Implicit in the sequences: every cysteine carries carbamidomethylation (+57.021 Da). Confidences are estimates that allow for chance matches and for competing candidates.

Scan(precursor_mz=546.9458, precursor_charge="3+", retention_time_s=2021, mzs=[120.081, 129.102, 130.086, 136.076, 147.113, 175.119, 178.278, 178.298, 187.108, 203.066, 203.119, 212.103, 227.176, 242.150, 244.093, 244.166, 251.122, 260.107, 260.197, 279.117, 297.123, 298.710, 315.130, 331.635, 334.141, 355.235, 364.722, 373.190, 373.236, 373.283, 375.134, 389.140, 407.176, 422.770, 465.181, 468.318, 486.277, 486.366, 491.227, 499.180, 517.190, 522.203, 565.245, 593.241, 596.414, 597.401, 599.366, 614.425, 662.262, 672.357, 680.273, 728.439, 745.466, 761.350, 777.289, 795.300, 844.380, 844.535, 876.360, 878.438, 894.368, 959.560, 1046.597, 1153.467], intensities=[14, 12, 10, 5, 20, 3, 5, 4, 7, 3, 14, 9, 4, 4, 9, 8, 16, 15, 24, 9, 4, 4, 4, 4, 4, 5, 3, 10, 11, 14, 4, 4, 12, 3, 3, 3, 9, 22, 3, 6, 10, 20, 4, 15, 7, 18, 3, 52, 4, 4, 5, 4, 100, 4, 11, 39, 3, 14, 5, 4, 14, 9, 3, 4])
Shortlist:
  FMQDASDVMQLLLK: 0.99
Precursor error: -0.1 ppm
Explained intensity: 82%
Protein's organism: Mus musculus
Neutral mass: 1637.816 Da
Stretches of unproven order: F1-M2
What each peak is: 120.081 = F immonium, 129.102 = y1-H2O, 130.086 = y1-NH3, 147.113 = y1, 203.066 = internal SD, 227.176 = internal LL, 242.150 = internal QL, 244.093 = internal QD, 251.122 = a2, 260.107 = internal MQ, 260.197 = y2, 279.117 = b2, 315.130 = internal QDA, 355.235 = internal QLL, 364.722 = y6-NH3++, 373.190 = internal MQL, 373.236 = y6++, 373.283 = y3, 375.134 = internal MQD, 407.176 = b3, 422.770 = y7++, 468.318 = internal QLLL, 486.277 = internal MQLL, 486.366 = y4, 522.203 = b4, 565.245 = a5, 593.241 = b5, 597.401 = y5-NH3, 614.425 = y5, 662.262 = b6-H2O, 680.273 = b6, 728.439 = y6-NH3, 745.466 = y6, 777.289 = b7-H2O, 795.300 = b7, 844.535 = y7, 876.360 = b8-H2O, 894.368 = b8, 959.560 = y8, 1046.597 = y9, 1153.467 = b10

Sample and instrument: The sample was obtained from Mus musculus. The digest was prepared with trypsin. The fragmentation method was HCD, and the measurements were made on LTQ Orbitrap Elite.